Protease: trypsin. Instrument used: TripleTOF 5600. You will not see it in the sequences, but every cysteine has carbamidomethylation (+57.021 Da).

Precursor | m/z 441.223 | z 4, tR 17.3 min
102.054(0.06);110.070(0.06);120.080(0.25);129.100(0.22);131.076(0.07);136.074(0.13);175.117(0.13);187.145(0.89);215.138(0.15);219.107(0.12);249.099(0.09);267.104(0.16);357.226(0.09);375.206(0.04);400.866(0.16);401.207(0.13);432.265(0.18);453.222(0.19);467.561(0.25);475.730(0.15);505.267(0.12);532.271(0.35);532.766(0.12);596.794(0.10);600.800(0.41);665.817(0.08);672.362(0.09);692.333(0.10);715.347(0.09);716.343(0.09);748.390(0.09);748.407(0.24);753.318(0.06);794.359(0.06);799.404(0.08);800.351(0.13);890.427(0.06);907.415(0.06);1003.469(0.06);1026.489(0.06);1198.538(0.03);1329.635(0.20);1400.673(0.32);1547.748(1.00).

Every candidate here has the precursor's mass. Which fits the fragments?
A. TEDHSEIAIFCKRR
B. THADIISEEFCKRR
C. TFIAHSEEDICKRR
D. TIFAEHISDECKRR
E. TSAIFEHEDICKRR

D, TIFAEHISDECKRR. Matched b and y ion counts: 2 for A, 2 for B, 6 for C, 12 for D and 2 for E.

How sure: very strong, 99%
Labelled peaks:
175.117 y1
748.390 y5
475.730 y7²⁺
532.271 y8²⁺
600.800 y9²⁺
400.866 y9³⁺
1329.635 y10
1400.673 y11
467.561 y11³⁺
1547.748 y12
215.138 b2
716.343 b12²⁺
692.333 y11-NH3²⁺
187.145 a2
102.054 imm(E)
110.070 imm(H)
120.080 imm(F)